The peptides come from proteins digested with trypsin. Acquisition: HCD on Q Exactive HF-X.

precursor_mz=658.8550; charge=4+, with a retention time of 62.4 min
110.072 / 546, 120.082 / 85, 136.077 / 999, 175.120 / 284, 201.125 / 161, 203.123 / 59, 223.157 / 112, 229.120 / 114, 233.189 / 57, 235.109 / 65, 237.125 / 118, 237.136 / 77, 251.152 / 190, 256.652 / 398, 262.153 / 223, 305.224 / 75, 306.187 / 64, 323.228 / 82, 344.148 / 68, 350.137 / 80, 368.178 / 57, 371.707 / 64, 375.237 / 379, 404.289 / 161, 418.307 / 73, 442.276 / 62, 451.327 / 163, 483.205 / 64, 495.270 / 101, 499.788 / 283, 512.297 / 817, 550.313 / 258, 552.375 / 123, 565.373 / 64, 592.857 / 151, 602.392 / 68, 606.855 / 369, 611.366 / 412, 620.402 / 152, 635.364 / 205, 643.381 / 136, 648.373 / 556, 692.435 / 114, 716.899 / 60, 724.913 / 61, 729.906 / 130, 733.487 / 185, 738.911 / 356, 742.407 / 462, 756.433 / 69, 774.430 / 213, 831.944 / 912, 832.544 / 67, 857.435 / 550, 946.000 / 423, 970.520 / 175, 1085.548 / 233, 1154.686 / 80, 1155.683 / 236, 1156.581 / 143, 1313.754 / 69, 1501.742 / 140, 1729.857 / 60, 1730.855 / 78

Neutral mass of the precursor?
Computed: 2631.391 Da. Method: (m/z − 1.00728) × 4.

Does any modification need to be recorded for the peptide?
Yes (a TMTpro tag on the N-terminus).

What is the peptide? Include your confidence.
#1 (tmtpro)-VPRPEDTLTYADLDMVHLSR (99%)

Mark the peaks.
110.072 immonium H; 136.077 immonium Y; 175.120 y1; 201.125 internal LS; 223.157 internal HL-CO; 229.120 internal DL; 235.109 internal YA; 237.136 internal VH; 251.152 internal HL; 256.652 y4²⁺; 262.153 y2; 306.187 y5²⁺; 344.148 internal DLD; 350.137 internal YAD; 368.178 internal MVH; 371.707 y6²⁺; 375.237 y3; 404.289 b1; 442.276 b5²⁺; 483.205 internal DMVH; 495.270 y4-NH3; 499.788 b6²⁺; 512.297 y4; 550.313 b7²⁺; 606.855 b8²⁺; 611.366 y5; 648.373 b9-H2O²⁺; 729.906 b10-H2O²⁺; 738.911 b10²⁺; 742.407 y6; 774.430 b11²⁺; 831.944 b12²⁺; 857.435 y7; 946.000 b14²⁺; 970.520 y8; 1085.548 y9; 1156.581 y10; 1313.754 b9

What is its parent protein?
Tyrosine-protein phosphatase non-receptor type substrate 1 (Sirpa, P97797), residues 472 to 491 (not unique: other genes encoding it, 1).

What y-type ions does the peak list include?
y1, y2, y3, y4, y5, y6, y7, y8, y9 and y10.

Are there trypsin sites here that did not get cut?
None present.

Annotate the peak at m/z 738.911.
At m/z 738.911 the ion is b10²⁺, which denotes the first 10 residues (VPRPEDTLTY), charge 2+.